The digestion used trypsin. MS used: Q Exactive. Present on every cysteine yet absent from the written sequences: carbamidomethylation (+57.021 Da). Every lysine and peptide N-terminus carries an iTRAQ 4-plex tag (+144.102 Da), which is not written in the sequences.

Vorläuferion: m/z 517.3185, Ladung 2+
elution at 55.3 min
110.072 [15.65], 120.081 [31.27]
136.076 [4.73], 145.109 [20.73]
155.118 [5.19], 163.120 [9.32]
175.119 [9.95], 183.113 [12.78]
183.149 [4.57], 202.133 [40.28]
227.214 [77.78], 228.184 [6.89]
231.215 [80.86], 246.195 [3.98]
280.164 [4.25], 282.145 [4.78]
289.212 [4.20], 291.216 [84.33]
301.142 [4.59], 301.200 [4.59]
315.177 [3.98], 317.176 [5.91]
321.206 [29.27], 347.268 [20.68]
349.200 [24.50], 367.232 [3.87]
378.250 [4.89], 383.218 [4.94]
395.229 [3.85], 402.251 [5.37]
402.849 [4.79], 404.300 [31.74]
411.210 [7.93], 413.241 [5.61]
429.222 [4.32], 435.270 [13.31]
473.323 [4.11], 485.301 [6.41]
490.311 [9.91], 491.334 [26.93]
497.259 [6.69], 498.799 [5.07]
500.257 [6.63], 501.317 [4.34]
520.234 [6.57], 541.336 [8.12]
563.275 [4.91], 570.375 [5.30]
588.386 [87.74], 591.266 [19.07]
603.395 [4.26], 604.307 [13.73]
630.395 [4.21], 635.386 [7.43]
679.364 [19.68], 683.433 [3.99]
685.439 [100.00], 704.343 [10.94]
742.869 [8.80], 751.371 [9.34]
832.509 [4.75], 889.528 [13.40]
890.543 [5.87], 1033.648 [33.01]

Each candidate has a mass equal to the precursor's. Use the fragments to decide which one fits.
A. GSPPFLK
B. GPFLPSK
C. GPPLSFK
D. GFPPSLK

Answer: D

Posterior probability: 99%
Annotated peaks:
imm. F: 120.081
tag ion: 145.109
b1: 202.133
internal PPS: 282.145
y1: 291.216
a2: 321.206
b2: 349.200
internal PPSL: 395.229
y2: 404.300
y3-18: 473.323
y3: 491.334
y4-18: 570.375
y4: 588.386
y5: 685.439
y6: 832.509
Likely interfering peptide: QSCAIPLSLGSK (3+), giving y2 378.250, y3 435.270, b3 520.234, b4 591.266, y5 635.386